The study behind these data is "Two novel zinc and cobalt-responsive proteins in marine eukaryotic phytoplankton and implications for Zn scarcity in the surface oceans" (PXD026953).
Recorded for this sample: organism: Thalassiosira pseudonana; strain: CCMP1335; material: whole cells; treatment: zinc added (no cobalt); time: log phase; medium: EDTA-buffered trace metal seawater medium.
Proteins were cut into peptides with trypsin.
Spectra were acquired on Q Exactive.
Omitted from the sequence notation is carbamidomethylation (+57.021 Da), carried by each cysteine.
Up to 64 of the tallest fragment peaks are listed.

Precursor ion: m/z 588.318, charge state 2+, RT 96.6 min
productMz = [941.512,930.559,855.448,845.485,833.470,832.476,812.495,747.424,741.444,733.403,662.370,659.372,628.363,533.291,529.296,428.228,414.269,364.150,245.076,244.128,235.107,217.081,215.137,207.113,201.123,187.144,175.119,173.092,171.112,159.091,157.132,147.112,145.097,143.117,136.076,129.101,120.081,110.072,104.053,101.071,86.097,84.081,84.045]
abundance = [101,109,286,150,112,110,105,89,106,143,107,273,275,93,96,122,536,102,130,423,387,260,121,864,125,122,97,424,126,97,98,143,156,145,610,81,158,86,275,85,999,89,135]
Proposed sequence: AYEALVDPVAK
Conf.: secure, 99%
Runners-up: none close
Chemical formula: C54H86N12O17 | Explained intensity: 53% | Cleavages seen: 7 of 10 | Protein match: J domain-containing protein (THAPSDRAFT_26957, B8BTM0) | Precursor neutral mass: 1174.621 Da
Fragment assignments: 84.045 Imm-E-H2O | 84.081 Imm-K-NH3 | 86.097 Imm-L/I | 129.101 y(1)-H2O | 136.076 Imm-Y | 143.117 int. VA-CO | 147.112 y(1) | 171.112 int. VA | 201.123 y(2)-NH3 | 207.113 a(2) | 235.107 b(2) | 364.150 b(3) | 414.269 y(4) | 529.296 y(5) | 628.363 y(6) | 741.444 y(7)